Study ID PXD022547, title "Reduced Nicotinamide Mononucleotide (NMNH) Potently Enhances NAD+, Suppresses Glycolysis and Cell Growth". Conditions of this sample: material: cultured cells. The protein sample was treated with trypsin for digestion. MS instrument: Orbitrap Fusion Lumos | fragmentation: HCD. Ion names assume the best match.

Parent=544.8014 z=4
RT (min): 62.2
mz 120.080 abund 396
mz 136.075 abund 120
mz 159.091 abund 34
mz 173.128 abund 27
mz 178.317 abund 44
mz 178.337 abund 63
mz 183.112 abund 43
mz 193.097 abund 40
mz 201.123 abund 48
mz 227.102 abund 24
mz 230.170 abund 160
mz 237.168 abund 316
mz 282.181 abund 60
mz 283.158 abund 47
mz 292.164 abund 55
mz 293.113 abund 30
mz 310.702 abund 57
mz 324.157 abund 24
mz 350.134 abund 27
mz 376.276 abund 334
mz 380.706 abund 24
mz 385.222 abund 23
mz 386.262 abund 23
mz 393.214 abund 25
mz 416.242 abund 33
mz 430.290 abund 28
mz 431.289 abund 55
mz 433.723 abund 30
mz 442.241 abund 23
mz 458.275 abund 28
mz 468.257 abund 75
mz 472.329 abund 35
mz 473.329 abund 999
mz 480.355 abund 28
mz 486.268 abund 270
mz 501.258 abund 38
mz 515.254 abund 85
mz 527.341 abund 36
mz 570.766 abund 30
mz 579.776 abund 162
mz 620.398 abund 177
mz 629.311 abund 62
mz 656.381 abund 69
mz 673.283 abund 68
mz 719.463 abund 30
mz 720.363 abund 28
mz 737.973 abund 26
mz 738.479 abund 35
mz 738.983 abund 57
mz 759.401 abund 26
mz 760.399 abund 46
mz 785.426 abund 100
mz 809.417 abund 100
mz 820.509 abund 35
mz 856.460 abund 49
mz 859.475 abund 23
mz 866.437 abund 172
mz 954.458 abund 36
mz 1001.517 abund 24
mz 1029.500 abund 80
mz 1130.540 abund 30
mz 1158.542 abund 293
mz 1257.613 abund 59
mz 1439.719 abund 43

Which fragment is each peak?
120.080: imm F | 136.075: imm Y | 173.128: internal VT-CO | 183.112: internal VT-H2O | 201.123: internal VT | 227.102: internal PE | 230.170: cleaved tag | 237.168: y2++ | 283.158: b5-H2O++ | 292.164: b5++ | 293.113: internal YE | 310.702: y3++ | 324.157: internal PPE | 350.134: internal EGY | 376.276: y1 | 385.222: b3 | 433.723: b8++ | 458.275: a4 | 468.257: b4-H2O | 473.329: y2 | 486.268: b4 | 515.254: b9++ | 570.766: b10-H2O++ | 579.776: b10++ | 620.398: y3 | 629.311: b11++ | 673.283: internal PPEGYE | 719.463: y4 | 720.363: b13-H2O++ | 809.417: b7 | 820.509: y5 | 866.437: b8 | 1029.500: b9 | 1158.542: b10 | 1257.613: b11 | 1439.719: b13-H2O

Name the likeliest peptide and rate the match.
ERVTPPEGYEVVTVFPK(tmt) (prob. 0.99)

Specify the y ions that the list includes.
y1, y2, y3, y4 and y5.

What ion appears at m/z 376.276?
Peak at m/z 376.276, assigned y1: the last residue (K), charge 1+.

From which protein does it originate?
PDZ and LIM domain protein 1 (PDLIM1, O00151), residues 313 to 329.